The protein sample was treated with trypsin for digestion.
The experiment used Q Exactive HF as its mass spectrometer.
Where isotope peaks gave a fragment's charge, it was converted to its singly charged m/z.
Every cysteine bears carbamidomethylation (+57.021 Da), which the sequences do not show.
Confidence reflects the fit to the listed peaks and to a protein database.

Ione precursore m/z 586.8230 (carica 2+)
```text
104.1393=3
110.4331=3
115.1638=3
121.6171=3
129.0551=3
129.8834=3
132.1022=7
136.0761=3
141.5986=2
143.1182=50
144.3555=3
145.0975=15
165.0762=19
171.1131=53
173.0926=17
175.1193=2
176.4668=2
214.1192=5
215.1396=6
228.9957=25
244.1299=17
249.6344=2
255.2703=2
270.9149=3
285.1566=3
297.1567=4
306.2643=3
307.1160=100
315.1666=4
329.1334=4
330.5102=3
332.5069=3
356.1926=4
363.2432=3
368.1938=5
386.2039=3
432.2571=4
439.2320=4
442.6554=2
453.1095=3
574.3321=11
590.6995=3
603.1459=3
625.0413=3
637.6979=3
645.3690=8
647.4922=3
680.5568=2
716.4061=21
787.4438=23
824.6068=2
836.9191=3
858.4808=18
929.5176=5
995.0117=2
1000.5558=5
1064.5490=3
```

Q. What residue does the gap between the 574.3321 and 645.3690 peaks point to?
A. Peak-to-peak difference 71.0369; matches alanine (A), residue mass 71.0371.

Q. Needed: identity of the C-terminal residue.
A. Arginine (R).

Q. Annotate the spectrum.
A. 175.12 [y1 +R], 432.26 [y4 +AVS], 574.33 [y6 +AA], 645.37 [y7 +A], 716.41 [y8 +A], 787.44 [y9 +A], 858.48 [y10 +A], 929.52 [y11 +A], 1000.56 [y12 +A], 173.09 [b2 +TA], 244.13 [b3 +A], 315.17 [b4 +A], 386.20 [b5 +A], 297.16 [b4-H2O], 368.19 [b5-H2O], 439.23 [b6-H2O], 145.10 [a2], 214.12 [internal AAA], 285.16 [internal AAAA]

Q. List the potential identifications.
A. TAAAAAAAAAAVSR (confident)

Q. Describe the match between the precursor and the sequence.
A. Computed m/z 586.8227, giving +0.4 ppm error.

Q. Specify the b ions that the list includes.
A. b2, b3, b4 and b5.